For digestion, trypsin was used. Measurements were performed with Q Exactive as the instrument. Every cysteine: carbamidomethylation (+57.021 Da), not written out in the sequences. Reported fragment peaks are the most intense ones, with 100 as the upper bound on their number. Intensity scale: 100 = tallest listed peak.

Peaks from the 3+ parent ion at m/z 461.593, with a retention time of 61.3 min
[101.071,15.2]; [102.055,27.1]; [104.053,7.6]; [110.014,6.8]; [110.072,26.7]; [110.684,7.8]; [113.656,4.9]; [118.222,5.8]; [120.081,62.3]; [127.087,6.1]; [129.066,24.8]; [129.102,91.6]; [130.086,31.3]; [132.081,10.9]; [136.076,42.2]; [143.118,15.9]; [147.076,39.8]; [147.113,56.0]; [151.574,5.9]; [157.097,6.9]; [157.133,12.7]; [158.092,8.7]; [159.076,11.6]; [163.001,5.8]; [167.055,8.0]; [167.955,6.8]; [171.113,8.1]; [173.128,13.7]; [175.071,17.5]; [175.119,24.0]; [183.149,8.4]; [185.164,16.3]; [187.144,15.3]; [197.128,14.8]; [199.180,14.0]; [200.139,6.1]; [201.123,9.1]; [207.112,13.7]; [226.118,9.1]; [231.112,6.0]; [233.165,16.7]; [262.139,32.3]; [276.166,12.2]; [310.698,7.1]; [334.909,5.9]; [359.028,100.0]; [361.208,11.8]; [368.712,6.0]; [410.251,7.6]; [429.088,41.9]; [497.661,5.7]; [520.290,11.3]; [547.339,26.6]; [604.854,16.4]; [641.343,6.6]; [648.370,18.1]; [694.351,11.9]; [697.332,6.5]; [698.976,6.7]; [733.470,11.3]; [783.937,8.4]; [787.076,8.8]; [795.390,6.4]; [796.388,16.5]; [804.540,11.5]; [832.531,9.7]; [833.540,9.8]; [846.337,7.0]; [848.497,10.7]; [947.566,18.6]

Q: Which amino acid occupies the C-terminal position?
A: The residue is lysine (K).

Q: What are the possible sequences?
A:
* SSDGPVRLPIVDK 99%

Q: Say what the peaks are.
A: 147.113 y1 | 262.139 y2 | 361.208 y3 | 547.339 y10²⁺ | 604.854 y11²⁺ | 648.370 y12²⁺ | 175.071 b2 | 129.102 y1-H2O | 130.086 y1-NH3 | 147.076 a2 | 410.251 int GPVR

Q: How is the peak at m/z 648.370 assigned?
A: That peak, m/z 648.370, is y12²⁺: the last 12 residues (SDGPVRLPIVDK), charge 2+.

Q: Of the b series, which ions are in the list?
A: b2.

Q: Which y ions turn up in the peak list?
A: y1, y2, y3, y10, y11 and y12.

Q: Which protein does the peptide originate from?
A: Tr-type G domain-containing protein (gspt1l, A0A8C4H2C1), residues 403 to 415 (shared; other genes: 1).